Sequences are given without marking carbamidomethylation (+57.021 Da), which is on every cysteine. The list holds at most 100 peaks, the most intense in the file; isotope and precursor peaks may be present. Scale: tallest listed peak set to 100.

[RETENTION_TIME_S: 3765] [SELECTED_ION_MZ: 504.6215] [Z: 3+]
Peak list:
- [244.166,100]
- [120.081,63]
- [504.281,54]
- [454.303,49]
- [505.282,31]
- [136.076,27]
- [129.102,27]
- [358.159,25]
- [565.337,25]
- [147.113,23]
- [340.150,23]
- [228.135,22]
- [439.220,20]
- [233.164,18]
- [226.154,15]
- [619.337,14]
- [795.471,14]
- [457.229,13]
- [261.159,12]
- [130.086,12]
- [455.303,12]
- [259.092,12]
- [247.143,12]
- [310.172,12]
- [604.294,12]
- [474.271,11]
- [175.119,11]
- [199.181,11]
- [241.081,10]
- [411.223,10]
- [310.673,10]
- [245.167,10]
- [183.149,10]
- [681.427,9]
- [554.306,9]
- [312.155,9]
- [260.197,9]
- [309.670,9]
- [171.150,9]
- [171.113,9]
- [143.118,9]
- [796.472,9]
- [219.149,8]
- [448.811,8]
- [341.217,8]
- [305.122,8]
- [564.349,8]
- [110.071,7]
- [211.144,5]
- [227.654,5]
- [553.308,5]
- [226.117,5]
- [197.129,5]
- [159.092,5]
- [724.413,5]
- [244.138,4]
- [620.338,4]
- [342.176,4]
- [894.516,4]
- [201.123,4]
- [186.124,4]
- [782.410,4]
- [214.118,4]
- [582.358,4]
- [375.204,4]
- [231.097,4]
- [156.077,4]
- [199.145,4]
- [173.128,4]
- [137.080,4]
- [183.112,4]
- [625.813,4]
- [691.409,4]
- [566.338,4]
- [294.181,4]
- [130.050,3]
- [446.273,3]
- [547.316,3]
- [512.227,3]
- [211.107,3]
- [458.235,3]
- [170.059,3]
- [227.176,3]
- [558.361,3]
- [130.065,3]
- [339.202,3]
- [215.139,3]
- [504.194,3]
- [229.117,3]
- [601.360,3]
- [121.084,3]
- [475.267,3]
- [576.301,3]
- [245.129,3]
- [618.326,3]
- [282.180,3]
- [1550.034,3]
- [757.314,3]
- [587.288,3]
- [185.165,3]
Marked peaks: 147.113 y1 +K; 244.166 y2 +P; 454.303 y4 +PL; 227.654 y4(2+); 582.358 y5 +Q; 681.427 y6 +V; 341.217 y6(2+); 795.471 y7 +N; 259.092 b2 +EE; 358.159 b3 +V; 457.229 b4 +V; 604.294 b5 +F; 129.102 y1-18; 130.086 y1-17; 226.154 y2-18; 565.337 y5-17; 446.273 y8-17(2+); 241.081 b2-18; 340.150 b3-18; 439.220 b4-18; 231.097 a2; 576.301 a5; 171.150 internal-VV-28; 183.149 internal-PL-28; 186.124 internal-NV-28; 199.145 internal-VV; 201.123 internal-EV-28; 211.107 internal-EV-18; 211.144 internal-PL; 214.118 internal-NV; 219.149 internal-VF-28; 226.117 internal-QP; 228.135 internal-LN; 229.117 internal-EV; 233.164 internal-FL-28; 247.143 internal-VF; 261.159 internal-FL; 339.202 internal-QPL; 342.176 internal-NVQ; 375.204 internal-FLN; 474.271 internal-VFLN; 120.081 imm F; 121.084 imm F+i; 245.167 y2+i; 455.303 y4+i; 458.235 b4+i; 566.338 y5-17+i; 796.472 y7+i
Best candidate: EEVVFLNVQPLPK
Match confidence: 99%
Precursor mass error: +2.1 ppm | Cleavages seen: 10 of 12 | Measured neutral mass: 1510.843 Da

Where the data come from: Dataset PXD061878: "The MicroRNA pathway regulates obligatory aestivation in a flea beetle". Taxonomy: Psylliodes chrysocephalus. Experimental condition: material: whole body, adult females (pool of 4). Digestion protease: trypsin. Measured on Q Exactive (HCD).